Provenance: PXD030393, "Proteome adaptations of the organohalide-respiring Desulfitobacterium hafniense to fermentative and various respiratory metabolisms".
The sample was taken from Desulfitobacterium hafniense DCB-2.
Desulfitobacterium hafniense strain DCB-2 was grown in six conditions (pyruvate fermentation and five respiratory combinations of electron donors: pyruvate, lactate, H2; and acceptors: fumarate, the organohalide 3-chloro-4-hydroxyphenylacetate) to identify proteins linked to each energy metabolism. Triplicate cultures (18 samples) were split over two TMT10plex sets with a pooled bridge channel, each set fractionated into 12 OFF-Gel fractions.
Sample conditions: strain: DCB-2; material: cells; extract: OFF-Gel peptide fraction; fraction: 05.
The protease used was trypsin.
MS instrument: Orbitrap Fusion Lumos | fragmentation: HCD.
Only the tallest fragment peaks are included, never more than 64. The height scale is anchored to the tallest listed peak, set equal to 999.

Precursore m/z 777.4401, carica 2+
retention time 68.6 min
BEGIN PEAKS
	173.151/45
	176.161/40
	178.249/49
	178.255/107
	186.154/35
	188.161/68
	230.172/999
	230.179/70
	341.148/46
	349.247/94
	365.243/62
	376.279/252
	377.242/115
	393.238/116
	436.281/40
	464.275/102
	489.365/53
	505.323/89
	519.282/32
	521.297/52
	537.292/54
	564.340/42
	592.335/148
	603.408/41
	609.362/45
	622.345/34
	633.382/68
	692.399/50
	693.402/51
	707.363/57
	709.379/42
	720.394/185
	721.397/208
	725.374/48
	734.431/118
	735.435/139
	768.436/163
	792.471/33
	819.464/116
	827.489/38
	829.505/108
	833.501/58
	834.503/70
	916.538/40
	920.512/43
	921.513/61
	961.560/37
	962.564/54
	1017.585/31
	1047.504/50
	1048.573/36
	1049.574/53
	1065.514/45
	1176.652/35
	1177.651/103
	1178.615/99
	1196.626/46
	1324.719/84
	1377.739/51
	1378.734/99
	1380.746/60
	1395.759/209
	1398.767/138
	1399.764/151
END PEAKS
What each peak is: none made
Interpretation: not identified